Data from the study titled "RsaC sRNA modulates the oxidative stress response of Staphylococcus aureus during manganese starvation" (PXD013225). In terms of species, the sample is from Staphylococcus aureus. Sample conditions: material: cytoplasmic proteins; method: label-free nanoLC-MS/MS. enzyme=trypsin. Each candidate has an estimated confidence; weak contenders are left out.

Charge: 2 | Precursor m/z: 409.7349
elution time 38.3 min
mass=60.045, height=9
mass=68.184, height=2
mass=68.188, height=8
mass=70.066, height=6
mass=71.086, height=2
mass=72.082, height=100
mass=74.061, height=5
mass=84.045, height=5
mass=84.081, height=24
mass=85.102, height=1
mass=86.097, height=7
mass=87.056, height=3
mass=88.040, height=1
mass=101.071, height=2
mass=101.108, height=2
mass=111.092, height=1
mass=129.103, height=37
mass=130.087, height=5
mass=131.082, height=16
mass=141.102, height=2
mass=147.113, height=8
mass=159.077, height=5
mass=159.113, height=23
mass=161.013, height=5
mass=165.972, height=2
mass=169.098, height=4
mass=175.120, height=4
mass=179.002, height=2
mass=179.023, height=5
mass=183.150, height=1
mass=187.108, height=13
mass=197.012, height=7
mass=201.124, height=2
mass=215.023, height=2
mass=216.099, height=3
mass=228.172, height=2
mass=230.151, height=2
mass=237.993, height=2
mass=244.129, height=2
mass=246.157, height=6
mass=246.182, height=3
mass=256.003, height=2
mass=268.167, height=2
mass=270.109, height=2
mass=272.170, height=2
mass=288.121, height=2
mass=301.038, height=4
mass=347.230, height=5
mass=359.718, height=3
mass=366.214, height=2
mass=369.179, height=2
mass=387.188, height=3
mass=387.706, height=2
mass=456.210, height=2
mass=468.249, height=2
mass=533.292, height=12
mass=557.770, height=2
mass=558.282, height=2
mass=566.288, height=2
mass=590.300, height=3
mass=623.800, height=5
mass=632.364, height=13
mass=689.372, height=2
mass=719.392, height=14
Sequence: VSVGETVK 0.99
Modifications: none | Mass error: +0.9 ppm | Matched intensity: 69% | Bond coverage: 6 of 7 | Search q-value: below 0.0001 | Source protein: Pyruvate carboxylase (pycA, A0A0H3JRU9) | Measured neutral mass: 817.455 Da
Interpreted peaks: {"72.082": "imm. V", "129.103": "y1-H2O", "84.081": "imm. K-NH3", "159.113": "a2", "719.392": "y7", "187.108": "b2", "632.364": "y6", "533.292": "y5", "60.045": "imm. S", "147.113": "y1", "74.061": "imm. T", "347.230": "y3", "84.045": "imm. E-H2O", "130.087": "y1-NH3", "169.098": "b2-H2O", "246.182": "y2", "387.188": "int(VGET)", "288.121": "int(GET)", "201.124": "int(TV)", "270.109": "int(GET-H2O)", "228.172": "y2-H2O", "101.108": "imm. K", "268.167": "b3-H2O", "244.129": "int(SVG)"}